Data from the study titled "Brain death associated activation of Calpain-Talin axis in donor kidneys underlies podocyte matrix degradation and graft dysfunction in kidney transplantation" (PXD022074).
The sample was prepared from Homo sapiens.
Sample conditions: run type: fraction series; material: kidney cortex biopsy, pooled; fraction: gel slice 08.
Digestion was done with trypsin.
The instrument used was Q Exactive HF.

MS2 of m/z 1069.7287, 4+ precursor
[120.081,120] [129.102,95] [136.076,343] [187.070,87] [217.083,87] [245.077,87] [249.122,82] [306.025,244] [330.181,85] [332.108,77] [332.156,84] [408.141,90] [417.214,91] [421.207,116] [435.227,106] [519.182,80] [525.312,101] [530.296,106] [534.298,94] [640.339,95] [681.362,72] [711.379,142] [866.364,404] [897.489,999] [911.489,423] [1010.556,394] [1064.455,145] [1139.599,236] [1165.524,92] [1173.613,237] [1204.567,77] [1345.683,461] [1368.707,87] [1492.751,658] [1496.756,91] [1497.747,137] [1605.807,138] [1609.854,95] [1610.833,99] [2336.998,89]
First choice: FTVKDC(cam)DPTTGETDDEGYEDEYVLEDLEVTVADHIQK
Estimated probability: 0.90
Formula: C183H275N43O73S | Calculated mass: 4274.8849 Da | Bonds covered: 13 of 36 | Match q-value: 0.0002 | Source protein: Coatomer subunit gamma-1 (COPG1, Q9Y678) | Location: 730-766 | Protein's organism: Homo sapiens | Residues the ladder does not order: F1-T2, V3-D7, P8-T9, G11-G17, Y18-V23, E25-L27, T30-V31, H34-K37
Ions assigned: {"120.081": "immonium F", "129.102": "y1-H2O", "136.076": "immonium Y", "249.122": "b2", "330.181": "b3-H2O", "332.108": "int. TDD", "519.182": "int. KDC(cam)D", "525.312": "y4", "640.339": "y5", "711.379": "y6", "866.364": "b7", "911.489": "y8", "1010.556": "y9", "1064.455": "b9", "1139.599": "y10", "1165.524": "b10", "1204.567": "y20^2", "1496.756": "y13", "1497.747": "y13 M+1", "1609.854": "y14"}